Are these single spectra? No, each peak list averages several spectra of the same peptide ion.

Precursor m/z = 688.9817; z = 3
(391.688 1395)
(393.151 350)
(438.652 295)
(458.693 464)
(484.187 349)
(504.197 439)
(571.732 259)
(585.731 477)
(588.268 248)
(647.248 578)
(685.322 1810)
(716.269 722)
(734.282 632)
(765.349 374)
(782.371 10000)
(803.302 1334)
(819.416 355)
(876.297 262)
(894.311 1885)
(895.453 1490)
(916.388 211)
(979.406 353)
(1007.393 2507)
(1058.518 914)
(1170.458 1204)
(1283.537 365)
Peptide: HC[Carbamidomethyl]VSYSC[Carbamidomethyl]LYLPPYSYR
Reliability: 99%
Chemical formula: C94H133N23O26S2
Intensity explained: 90%
Bonds covered: 9 of 15
Order not shown by the fragments: H1-S4, Y13-R16
Peak assignments: 391.688 y6++ | 438.652 b7-H2O++ | 484.187 b4+ | 504.197 b8++ | 585.731 b9++ | 588.268 y4+ | 647.248 b5+ | 685.322 y5+ | 716.269 b6-H2O+ | 734.282 b6+ | 765.349 y6-NH3+ | 782.371 y6+ | 876.297 b7-H2O+ | 894.311 b7+ | 895.453 y7+ | 979.406 a8+ | 1007.393 b8+ | 1058.518 y8+ | 1170.458 b9+ | 1283.537 b10+

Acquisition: The sample was obtained from Zea mays. The data were collected using CID fragmentation.